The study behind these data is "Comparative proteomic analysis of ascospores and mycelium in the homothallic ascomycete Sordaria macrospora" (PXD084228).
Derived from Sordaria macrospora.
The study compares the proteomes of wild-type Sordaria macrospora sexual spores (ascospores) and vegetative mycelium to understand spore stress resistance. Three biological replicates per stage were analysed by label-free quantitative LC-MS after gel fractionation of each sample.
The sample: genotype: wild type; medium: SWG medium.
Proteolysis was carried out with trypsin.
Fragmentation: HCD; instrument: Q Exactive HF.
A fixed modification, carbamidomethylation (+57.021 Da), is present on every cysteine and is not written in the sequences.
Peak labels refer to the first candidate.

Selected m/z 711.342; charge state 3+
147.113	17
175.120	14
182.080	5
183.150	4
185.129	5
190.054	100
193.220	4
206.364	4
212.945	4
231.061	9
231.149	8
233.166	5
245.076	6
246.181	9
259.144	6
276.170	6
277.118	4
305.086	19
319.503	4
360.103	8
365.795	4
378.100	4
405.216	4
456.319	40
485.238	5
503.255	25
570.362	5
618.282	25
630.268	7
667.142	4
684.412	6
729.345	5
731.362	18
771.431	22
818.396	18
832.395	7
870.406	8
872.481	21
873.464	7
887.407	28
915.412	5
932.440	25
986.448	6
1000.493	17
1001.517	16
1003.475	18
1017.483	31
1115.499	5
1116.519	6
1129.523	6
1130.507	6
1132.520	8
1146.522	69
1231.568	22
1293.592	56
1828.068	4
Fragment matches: 175.120 (y1), 503.255 (y4), 618.282 (y5), 731.362 (y6), 818.396 (y7), 932.440 (y8), 1003.475 (y9), 1132.520 (y10), 630.268 (b6), 729.345 (b7), 887.407 (b9), 1000.493 (b10), 1129.523 (b11), 915.412 (y8-NH3), 986.448 (y9-NH3), 1115.499 (y10-NH3)
Call: KEAGEDVSALEANSLDEQAR (confidence 99%)
Modified residues: none
Molecular formula: C86H142N26O37
Bond coverage: 11 of 19
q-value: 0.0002
Source protein: arginine--tRNA ligase (SMACR_08028, A0A8S8ZRE2)
Protein positions: 345-364
Species: Sordaria macrospora
Neutral mass: 2131.004 Da